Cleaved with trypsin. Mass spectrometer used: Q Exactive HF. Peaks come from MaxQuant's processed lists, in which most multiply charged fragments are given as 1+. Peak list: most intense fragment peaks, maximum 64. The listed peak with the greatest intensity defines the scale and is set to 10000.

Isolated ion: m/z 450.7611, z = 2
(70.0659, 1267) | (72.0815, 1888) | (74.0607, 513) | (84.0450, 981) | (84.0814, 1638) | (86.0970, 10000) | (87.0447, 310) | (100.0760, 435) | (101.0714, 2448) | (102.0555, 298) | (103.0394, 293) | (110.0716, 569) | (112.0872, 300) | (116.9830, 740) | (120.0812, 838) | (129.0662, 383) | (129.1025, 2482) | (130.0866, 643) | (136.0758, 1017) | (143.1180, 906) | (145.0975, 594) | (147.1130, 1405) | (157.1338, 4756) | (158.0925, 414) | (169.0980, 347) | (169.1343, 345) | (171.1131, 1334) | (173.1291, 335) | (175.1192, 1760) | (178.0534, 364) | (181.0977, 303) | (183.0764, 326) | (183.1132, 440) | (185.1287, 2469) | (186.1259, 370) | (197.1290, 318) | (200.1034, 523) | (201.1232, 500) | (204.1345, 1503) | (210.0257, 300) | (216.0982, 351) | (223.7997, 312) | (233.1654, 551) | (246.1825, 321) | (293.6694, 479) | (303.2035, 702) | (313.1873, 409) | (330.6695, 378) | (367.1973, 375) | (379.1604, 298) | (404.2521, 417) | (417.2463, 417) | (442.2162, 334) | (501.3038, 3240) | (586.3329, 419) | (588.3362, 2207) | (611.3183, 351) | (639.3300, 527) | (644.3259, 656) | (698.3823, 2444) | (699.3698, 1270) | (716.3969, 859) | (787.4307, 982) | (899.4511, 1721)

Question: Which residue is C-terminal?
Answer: Lysine, written K.

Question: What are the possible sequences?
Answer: LAQSPTVGK
Confidence: 99%

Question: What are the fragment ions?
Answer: 147.1130 -> y1, 204.1345 -> y2, 303.2035 -> y3, 404.2521 -> y4, 501.3038 -> y5, 588.3362 -> y6, 716.3969 -> y7, 787.4307 -> y8, 185.1287 -> b2, 313.1873 -> b3, 129.1025 -> y1-H2O, 130.0866 -> y1-NH3, 186.1259 -> y2-H2O, 698.3823 -> y7-H2O, 699.3698 -> y7-NH3, 157.1338 -> a2, 173.1291 -> int. TV-CO, 183.1132 -> int. TV-H2O, 200.1034 -> int. AQ, 201.1232 -> int. TV, 216.0982 -> int. QS, 70.0659 -> Imm-P, 72.0815 -> Imm-V, 74.0607 -> Imm-T, 84.0450 -> Imm-Q-NH3, 84.0814 -> Imm-K-NH3, 86.0970 -> Imm-L/I, 101.0714 -> Imm-Q